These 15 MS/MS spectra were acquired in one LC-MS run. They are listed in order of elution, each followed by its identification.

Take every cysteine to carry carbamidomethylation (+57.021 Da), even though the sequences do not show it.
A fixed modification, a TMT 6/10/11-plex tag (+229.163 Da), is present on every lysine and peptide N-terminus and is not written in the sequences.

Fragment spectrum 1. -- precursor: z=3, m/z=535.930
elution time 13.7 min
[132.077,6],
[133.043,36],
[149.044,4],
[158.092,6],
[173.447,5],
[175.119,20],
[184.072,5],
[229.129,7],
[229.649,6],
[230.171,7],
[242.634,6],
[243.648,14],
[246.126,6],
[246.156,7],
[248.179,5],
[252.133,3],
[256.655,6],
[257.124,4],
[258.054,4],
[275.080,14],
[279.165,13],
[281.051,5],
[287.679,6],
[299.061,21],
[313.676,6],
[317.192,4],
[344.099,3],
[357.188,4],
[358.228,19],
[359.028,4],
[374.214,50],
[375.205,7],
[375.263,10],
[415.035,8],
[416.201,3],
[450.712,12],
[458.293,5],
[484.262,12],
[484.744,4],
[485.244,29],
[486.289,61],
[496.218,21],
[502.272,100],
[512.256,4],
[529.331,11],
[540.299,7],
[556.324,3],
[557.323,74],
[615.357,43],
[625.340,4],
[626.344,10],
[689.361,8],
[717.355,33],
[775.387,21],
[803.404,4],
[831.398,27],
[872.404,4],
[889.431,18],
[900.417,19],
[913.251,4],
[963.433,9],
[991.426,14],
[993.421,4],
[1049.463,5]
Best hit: QQACNCIQGAAR (99%)
Ion assignments:
133.043  Imm-C(cam)
158.092  y1-NH3+
175.119  y1+
229.129  y2-NH3+
230.171  cleaved tag
246.156  y2+
257.124  int(QGA)
275.080  int(CN)
317.192  y3+
357.188  y4-NH3+
358.228  b1+
374.214  y4+
458.293  a2+
485.244  y5-NH3+
486.289  b2+
502.272  y5+
529.331  a3+
540.299  b3-NH3+
557.323  b3+
615.357  y6+
689.361  a4+
717.355  b4+
775.387  y7+
803.404  a5+
831.398  b5+
872.404  y8-NH3+
889.431  y8+
963.433  a6+
991.426  b6+
1049.463  y9+

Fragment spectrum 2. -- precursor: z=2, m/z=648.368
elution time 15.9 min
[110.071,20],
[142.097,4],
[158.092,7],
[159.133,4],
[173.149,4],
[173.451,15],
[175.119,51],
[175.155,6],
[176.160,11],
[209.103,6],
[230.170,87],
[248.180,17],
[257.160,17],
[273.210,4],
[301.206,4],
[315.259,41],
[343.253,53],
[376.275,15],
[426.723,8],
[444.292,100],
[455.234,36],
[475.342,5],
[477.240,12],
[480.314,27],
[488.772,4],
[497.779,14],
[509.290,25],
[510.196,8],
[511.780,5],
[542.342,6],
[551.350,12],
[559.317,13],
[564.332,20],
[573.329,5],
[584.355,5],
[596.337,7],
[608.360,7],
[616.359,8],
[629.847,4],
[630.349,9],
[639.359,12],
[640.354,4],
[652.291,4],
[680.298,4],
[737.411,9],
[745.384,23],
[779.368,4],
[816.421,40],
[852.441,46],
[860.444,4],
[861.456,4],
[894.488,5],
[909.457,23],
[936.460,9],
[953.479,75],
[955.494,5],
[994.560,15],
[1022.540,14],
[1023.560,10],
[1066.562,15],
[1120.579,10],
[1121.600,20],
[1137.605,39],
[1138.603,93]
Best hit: IHAGEDGIVR (99%)
Ion assignments:
110.071  Imm-H
158.092  y1-NH3+
175.119  y1+
209.103  int(HA)
230.170  cleaved tag
257.160  y2-NH3+
315.259  a1+
343.253  b1+
426.723  b6++
444.292  y4+
455.234  b7++
477.240  y9++
480.314  b2+
511.780  b8++
551.350  b3+
559.317  y5+
639.359  parent-H2O++
737.411  b5+
745.384  y7+
816.421  y8+
852.441  b6+
909.457  b7+
936.460  y9-NH3+
953.479  y9+
1022.540  b8+
1121.600  b9+

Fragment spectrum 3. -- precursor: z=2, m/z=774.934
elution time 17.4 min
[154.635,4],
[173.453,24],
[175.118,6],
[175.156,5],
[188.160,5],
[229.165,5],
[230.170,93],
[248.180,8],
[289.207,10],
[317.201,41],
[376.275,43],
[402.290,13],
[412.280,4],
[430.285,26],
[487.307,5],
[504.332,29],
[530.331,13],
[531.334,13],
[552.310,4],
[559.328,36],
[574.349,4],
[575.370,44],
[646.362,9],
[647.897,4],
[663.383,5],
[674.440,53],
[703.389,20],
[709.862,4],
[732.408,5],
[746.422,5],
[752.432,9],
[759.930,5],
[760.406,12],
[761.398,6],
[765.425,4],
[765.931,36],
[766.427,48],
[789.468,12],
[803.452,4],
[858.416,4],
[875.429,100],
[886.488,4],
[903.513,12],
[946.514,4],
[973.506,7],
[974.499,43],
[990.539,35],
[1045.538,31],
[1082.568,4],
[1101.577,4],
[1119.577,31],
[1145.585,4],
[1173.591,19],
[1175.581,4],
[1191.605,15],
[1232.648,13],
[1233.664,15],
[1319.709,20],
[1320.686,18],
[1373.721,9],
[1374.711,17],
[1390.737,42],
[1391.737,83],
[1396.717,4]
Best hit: SIESNDVAQK (99%)
Ion assignments:
230.170  cleaved tag
289.207  a1+
317.201  b1+
376.275  y1+
402.290  a2+
412.280  b2-H2O+
430.285  b2+
487.307  y2-NH3+
504.332  y2+
531.334  a3+
559.328  b3+
575.370  y3+
646.362  b4+
674.440  y4+
732.408  a5+
760.406  b5+
765.931  parent-H2O++
766.427  parent-NH3++
789.468  y5+
875.429  b6+
886.488  y6-NH3+
903.513  y6+
973.506  y7-NH3+
974.499  b7+
990.539  y7+
1045.538  b8+
1101.577  y8-H2O+
1119.577  y8+
1173.591  b9+

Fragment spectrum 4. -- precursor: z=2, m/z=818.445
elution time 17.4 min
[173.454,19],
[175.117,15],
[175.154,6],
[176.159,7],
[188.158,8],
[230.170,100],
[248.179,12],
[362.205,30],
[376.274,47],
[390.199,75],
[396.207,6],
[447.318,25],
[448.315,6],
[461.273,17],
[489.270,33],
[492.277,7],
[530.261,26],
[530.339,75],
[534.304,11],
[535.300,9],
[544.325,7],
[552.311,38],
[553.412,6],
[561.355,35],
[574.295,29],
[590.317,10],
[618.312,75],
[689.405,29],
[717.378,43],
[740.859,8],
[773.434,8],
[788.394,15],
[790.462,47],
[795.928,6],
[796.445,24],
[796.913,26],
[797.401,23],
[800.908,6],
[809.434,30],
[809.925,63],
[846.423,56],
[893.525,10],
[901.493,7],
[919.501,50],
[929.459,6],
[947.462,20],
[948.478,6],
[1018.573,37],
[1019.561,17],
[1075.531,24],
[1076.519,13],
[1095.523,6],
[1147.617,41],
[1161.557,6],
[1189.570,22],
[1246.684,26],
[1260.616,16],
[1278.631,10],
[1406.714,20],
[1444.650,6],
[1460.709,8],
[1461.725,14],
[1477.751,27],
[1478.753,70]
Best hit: CVEVETQNAK (99%)
Ion assignments:
230.170  cleaved tag
362.205  a1+
376.274  y1+
390.199  b1+
447.318  y2+
461.273  a2+
489.270  b2+
544.325  y3-NH3+
561.355  y3+
590.317  a3+
618.312  b3+
717.378  b4+
773.434  y5-NH3+
790.462  y5+
809.434  parent-H2O++
809.925  parent-NH3++
846.423  b5+
901.493  y6-H2O+
919.501  y6+
929.459  b6-H2O+
947.462  b6+
1018.573  y7+
1075.531  b7+
1147.617  y8+
1189.570  b8+
1246.684  y9+
1260.616  b9+

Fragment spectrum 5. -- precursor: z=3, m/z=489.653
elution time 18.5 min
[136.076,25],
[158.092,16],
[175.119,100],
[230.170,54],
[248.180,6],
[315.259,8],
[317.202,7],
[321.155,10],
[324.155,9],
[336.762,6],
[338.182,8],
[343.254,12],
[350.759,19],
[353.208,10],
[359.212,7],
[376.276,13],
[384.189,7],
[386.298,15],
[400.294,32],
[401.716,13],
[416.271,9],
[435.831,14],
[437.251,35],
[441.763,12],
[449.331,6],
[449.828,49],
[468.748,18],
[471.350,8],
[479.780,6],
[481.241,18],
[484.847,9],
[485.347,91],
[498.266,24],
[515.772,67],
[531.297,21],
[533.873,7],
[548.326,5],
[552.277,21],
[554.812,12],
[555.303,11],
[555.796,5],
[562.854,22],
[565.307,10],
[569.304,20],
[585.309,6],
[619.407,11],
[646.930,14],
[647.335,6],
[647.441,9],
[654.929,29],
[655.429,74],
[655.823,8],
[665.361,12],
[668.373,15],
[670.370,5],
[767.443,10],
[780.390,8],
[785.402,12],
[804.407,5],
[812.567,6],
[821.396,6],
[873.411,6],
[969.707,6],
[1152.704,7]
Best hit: IKVVAPPER (99%)
Ion assignments:
158.092  y1-NH3+
175.119  y1+
230.170  cleaved tag
315.259  a1+
324.155  int(PPE)
343.254  b1+
350.759  b2++
384.189  y3-NH3+
400.294  b3++
449.828  b4++
481.241  y4-NH3+
485.347  b5++
498.266  y4+
533.873  b6++
552.277  y5-NH3+
562.854  y8++
569.304  y5+
668.373  y6+
767.443  y7+
Probable co-eluting peptide: SVDRDLDVYR [z=3] - y2+ 338.182, b2+ 416.271, y3+ 437.251, b3+ 531.297, y5+ 665.361, y6+ 780.390

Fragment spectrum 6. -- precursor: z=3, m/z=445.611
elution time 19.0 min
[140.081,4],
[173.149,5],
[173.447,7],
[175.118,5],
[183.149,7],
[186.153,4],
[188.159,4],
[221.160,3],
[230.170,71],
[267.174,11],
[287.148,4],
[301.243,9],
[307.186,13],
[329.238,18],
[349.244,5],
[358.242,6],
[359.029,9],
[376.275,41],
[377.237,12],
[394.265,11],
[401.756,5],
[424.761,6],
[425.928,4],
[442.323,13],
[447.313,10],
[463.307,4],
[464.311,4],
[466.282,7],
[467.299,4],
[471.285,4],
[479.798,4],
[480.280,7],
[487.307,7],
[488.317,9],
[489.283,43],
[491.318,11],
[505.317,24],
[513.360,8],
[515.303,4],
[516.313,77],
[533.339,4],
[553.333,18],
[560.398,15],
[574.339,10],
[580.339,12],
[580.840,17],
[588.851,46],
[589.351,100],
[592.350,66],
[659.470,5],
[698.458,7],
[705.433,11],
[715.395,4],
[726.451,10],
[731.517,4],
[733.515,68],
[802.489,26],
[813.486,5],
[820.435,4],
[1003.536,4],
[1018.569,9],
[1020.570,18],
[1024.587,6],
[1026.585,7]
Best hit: FRPLSEK (99%)
Ion assignments:
230.170  cleaved tag
267.174  b2++
307.186  b3-NH3++
349.244  a1+
376.275  y1+
377.237  b1+
471.285  y6-NH3++
479.798  y6++
480.280  b6++
487.307  y2-H2O+
505.317  y2+
516.313  b2-NH3+
533.339  b2+
574.339  y3-H2O+
592.350  y3+
705.433  y4+
726.451  b4-NH3+
802.489  y5+
813.486  b5-NH3+

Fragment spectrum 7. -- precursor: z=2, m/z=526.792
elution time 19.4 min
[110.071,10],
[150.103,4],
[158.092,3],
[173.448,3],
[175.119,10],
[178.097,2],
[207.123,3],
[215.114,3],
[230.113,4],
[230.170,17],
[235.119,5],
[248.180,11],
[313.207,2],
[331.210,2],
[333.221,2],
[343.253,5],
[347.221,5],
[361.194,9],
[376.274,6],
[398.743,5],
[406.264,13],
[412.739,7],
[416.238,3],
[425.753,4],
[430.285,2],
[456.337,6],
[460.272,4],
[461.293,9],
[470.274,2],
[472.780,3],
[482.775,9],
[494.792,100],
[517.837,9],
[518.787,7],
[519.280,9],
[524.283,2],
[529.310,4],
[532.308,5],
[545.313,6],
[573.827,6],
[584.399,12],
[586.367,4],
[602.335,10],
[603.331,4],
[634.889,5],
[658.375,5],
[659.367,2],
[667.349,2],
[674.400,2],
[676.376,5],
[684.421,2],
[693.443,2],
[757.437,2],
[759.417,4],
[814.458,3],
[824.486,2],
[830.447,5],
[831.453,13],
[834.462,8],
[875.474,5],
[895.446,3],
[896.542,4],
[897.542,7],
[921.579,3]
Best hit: M[Oxidation]FPTVGR (90%)
Ion assignments:
158.092  y1-NH3+
175.119  y1+
215.114  y2-NH3+
230.170  cleaved tag
331.210  y3+
460.272  b2-CH4SO+
494.792  parent-CH4SO++
524.283  b2+
529.310  y5+
658.375  y6-H2O+
676.376  y6+

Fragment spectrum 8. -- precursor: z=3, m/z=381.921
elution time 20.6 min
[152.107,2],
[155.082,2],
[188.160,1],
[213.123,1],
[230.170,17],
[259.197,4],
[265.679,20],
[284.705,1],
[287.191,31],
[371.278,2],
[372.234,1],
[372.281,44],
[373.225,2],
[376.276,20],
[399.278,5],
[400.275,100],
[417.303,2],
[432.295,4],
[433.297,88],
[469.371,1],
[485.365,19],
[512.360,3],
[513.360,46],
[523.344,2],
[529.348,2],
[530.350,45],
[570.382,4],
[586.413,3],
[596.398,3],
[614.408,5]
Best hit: GLITPGK (99%)
Ion assignments:
155.082  int(PG)
230.170  cleaved tag
259.197  a1+
265.679  y3++
287.191  b1+
372.281  a2+
376.276  y1+
400.275  b2+
433.297  y2+
485.365  a3+
513.360  b3+
530.350  y3+
586.413  a4+
596.398  b4-H2O+
614.408  b4+

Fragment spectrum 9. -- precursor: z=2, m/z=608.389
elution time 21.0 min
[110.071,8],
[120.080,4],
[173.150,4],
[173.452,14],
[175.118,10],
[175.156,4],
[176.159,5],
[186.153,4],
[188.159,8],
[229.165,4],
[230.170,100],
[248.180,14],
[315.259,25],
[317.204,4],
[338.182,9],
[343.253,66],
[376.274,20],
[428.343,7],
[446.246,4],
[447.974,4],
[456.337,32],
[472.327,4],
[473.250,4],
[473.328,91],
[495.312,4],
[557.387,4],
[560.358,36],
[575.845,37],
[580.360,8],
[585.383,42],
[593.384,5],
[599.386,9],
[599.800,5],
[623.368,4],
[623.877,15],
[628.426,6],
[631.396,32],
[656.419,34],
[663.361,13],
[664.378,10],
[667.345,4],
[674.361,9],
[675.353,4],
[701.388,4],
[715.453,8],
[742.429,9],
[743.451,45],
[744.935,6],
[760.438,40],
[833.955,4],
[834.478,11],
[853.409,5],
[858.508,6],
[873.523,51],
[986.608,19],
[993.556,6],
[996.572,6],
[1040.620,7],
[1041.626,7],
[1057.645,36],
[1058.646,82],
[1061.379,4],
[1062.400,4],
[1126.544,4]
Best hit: LIEASPK (99%)
Ion assignments:
230.170  cleaved tag
315.259  a1+
343.253  b1+
376.274  y1+
428.343  a2+
456.337  b2+
473.328  y2+
557.387  a3+
560.358  y3+
585.383  b3+
599.386  parent-H2O++
628.426  a4+
631.396  y4+
656.419  b4+
715.453  a5+
742.429  y5-H2O+
743.451  b5+
760.438  y5+
873.523  y6+

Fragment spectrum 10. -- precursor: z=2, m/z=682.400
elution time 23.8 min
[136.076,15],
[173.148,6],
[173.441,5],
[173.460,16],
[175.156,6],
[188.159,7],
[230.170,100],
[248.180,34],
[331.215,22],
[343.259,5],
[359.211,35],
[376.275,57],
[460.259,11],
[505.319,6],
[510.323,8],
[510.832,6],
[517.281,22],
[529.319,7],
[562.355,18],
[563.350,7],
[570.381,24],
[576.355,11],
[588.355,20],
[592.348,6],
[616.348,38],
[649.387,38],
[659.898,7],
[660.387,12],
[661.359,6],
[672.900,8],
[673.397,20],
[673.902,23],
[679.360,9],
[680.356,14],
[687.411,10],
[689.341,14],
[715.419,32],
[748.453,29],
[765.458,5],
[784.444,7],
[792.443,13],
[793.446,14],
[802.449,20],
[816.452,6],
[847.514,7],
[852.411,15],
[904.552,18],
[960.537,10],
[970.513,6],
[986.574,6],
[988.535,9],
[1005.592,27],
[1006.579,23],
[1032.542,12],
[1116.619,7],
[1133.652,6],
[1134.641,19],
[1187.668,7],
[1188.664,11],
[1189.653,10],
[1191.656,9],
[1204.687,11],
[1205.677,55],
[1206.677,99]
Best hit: ETGVVSWK (99%)
Ion assignments:
230.170  cleaved tag
331.215  a1+
359.211  b1+
376.275  y1+
460.259  b2+
517.281  b3+
562.355  y2+
588.355  a4+
616.348  b4+
649.387  y3+
673.397  parent-H2O++
673.902  parent-H2O++ iso1
715.419  b5+
748.453  y4+
784.444  b6-H2O+
802.449  b6+
847.514  y5+
904.552  y6+
960.537  a7+
970.513  b7-H2O+
988.535  b7+
1005.592  y7+

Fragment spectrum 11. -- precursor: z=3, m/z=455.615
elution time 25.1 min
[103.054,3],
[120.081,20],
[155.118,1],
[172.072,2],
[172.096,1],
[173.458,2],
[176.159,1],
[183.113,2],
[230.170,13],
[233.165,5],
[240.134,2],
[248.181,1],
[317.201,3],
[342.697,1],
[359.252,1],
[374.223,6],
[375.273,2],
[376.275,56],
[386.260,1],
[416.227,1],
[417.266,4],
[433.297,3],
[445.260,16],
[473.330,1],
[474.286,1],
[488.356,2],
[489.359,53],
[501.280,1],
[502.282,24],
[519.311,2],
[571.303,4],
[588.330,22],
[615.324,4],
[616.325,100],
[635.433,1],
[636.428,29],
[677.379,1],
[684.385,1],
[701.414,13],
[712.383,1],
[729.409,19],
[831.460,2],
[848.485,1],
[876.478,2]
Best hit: SGAGNIFIK (99%)
Ion assignments:
120.081  Imm-F
172.072  int(GN)
230.170  cleaved tag
317.201  b1+
359.252  y1-NH3+
374.223  b2+
376.275  y1+
417.266  a3+
445.260  b3+
474.286  a4+
489.359  y2+
502.282  b4+
588.330  a5+
616.325  b5+
636.428  y3+
701.414  a6+
712.383  b6-NH3+
729.409  b6+
848.485  a7+
876.478  b7+

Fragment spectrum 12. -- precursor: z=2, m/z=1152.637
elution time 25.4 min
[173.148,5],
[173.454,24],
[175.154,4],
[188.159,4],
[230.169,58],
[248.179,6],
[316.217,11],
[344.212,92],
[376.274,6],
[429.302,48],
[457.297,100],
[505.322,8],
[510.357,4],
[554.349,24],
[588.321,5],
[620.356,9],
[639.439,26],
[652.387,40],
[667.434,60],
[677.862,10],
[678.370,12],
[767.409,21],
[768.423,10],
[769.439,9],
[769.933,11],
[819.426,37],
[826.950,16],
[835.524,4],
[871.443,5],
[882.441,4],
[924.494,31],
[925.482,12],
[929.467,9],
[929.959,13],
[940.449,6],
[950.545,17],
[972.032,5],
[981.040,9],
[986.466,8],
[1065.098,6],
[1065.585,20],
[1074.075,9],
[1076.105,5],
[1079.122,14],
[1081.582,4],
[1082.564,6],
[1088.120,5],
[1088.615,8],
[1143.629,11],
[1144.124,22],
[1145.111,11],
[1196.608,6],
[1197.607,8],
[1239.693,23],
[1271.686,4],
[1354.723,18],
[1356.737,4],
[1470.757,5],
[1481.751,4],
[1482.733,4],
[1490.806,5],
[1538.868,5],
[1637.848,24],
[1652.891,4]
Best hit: NLPIPADDKDDFKE (99%)
Ion assignments:
230.169  cleaved tag
316.217  a1+
344.212  b1+
429.302  a2+
457.297  b2+
505.322  y2+
554.349  b3+
588.321  int(DDK)
620.356  int(DFK)
639.439  a4+
652.387  y3+
667.434  b4+
677.862  y7++
767.409  y4+
769.439  b10++
819.426  y10++
826.950  b11++
835.524  b6+
882.441  y5+
924.494  y12++
950.545  b7+
972.032  y13-H2O++
981.040  y13++
1065.585  b8+
1079.122  b13++
1143.629  parent-H2O++
1144.124  parent-NH3++
1239.693  y6+
1354.723  y7+
1637.848  y10+
1652.891  b11+

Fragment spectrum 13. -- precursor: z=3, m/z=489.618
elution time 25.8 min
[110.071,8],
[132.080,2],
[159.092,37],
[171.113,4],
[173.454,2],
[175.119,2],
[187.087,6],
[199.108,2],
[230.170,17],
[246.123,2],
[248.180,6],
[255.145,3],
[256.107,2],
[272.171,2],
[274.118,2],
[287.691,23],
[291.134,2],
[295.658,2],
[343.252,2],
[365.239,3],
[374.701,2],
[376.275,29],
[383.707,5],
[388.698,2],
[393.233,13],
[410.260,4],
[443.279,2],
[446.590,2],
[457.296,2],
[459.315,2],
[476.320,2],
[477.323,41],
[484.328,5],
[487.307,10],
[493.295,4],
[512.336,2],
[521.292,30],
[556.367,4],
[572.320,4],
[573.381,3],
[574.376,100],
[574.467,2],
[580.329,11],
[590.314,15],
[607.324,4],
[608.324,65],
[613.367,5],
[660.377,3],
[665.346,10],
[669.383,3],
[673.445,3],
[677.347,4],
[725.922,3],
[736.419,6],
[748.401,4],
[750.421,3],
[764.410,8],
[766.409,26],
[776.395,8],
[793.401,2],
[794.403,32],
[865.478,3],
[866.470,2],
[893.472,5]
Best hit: YQSWVPTK (99%)
Ion assignments:
159.092  Imm-W
171.113  int(PT-CO)
199.108  int(PT)
230.170  cleaved tag
246.123  int(SW-CO)
256.107  int(SW-H2O)
274.118  int(SW)
287.691  y3++
365.239  a1+
376.275  y1+
393.233  b1+
459.315  y2-H2O+
477.323  y2+
493.295  a2+
521.292  b2+
556.367  y3-H2O+
574.376  y3+
580.329  a3+
590.314  b3-H2O+
608.324  b3+
673.445  y4+
766.409  a4+
776.395  b4-H2O+
794.403  b4+
865.478  a5+
893.472  b5+

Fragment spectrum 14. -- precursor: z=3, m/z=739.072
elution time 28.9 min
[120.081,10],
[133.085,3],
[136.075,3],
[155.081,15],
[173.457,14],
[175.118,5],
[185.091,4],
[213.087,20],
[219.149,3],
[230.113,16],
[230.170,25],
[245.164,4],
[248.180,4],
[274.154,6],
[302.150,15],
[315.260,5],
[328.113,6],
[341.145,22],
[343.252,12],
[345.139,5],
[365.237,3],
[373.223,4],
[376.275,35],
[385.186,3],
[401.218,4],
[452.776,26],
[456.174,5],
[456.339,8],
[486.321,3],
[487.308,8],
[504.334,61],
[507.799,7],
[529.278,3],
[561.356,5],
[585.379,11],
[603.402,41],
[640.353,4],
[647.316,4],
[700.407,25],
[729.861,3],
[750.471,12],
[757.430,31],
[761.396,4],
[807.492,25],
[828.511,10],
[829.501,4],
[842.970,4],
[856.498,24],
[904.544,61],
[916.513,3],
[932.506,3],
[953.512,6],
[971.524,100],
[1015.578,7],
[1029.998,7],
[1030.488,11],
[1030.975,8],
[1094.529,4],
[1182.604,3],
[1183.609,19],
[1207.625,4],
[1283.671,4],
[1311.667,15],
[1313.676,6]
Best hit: ILEDGVDPDQPGFVQK (99%)
Ion assignments:
120.081  Imm-F
155.081  int(PG)
185.091  int(DP-CO)
213.087  int(DP)
230.170  cleaved tag
302.150  int(PGF)
315.260  a1+
328.113  int(DPD)
341.145  int(PDQ)
343.252  b1+
376.275  y1+
401.218  int(PGFV)
452.776  y6++
456.174  int(DPDQ)
456.339  b2+
486.321  y2-H2O+
487.308  y2-NH3+
504.334  y2+
529.278  int(PGFVQ)
585.379  b3+
603.402  y3+
700.407  b4+
750.471  y4+
757.430  b5+
807.492  y5+
856.498  b6+
904.544  y6+
953.512  b7-H2O+
971.524  b7+
1015.578  y7-NH3+
1183.609  b9+
1283.671  a10+
1311.667  b10+

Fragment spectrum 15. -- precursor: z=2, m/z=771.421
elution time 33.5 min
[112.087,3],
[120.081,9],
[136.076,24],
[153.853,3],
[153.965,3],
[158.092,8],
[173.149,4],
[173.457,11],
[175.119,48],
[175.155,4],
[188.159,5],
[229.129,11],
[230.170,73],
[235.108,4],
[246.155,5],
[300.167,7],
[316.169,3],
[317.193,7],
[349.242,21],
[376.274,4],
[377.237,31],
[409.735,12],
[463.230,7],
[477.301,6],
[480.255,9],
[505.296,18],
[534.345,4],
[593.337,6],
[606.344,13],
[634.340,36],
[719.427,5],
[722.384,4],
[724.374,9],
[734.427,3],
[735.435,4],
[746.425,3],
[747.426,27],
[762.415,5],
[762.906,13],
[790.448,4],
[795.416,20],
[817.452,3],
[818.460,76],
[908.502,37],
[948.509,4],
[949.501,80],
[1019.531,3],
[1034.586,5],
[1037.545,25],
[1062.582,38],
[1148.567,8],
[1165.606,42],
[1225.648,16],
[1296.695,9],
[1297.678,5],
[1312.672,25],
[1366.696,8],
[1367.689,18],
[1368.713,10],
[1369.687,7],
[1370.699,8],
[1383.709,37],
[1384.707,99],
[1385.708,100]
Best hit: FQELAMIYAAR (99%)
Ion assignments:
112.087  Imm-R-NH3
120.081  Imm-F
136.076  Imm-Y
158.092  y1-NH3+
175.119  y1+
229.129  y2-NH3+
230.170  cleaved tag
235.108  int(YA)
246.155  y2+
300.167  y3-NH3+
316.169  int(LAM)
317.193  y3+
349.242  a1+
377.237  b1+
463.230  y4-NH3+
477.301  a2+
480.255  y4+
505.296  b2+
593.337  y5+
606.344  a3+
634.340  b3+
719.427  a4+
724.374  y6+
747.426  b4+
762.415  parent-H2O++
762.906  parent-NH3++
795.416  y7+
818.460  b5+
908.502  y8+
949.501  b6+
1019.531  y9-H2O+
1034.586  a7+
1037.545  y9+
1062.582  b7+
1148.567  y10-NH3+
1165.606  y10+
1225.648  b8+
1296.695  b9+

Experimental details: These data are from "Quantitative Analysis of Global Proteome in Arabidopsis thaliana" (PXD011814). organism=Arabidopsis thaliana. Sample details: material: seedling. The digestion used trypsin. Fragment spectra were generated by HCD and measured on Q Exactive.